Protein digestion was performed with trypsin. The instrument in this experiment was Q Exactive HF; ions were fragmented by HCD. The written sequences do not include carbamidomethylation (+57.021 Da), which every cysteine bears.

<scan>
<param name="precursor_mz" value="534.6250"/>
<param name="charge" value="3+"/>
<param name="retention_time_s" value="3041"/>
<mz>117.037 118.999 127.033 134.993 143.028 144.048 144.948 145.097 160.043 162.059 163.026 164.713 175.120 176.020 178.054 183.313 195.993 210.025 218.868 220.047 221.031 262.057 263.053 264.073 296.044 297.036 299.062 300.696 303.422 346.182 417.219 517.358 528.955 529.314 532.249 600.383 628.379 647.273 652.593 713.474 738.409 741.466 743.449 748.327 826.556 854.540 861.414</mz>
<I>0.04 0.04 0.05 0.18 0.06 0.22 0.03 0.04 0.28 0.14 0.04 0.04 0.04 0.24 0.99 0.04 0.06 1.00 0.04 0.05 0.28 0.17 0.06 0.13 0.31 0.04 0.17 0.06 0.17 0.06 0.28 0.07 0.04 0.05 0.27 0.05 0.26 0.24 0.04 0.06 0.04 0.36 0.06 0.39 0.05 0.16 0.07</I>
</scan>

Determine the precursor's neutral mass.
1600.853 Da, from (m/z − 1.00728) × 3.

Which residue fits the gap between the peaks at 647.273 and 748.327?
For a gap of 101.054, the match is threonine (T), with residue mass 101.048.

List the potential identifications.
  TATRVVLLTDDAGNR, 0.99

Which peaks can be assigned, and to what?
145.097 = a2; 175.120 = y1; 346.182 = y3; 417.219 = y4; 528.955 = parent-NH3^3+; 529.314 = b5; 532.249 = y5; 600.383 = a6; 628.379 = b6; 647.273 = y6; 713.474 = a7; 741.466 = b7; 748.327 = y7; 826.556 = a8; 854.540 = b8; 861.414 = y8

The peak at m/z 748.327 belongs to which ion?
The identity of the m/z 748.327 peak is y7: the last 7 residues (TDDAGNR), charge 1+.

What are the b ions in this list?
b5, b6, b7 and b8.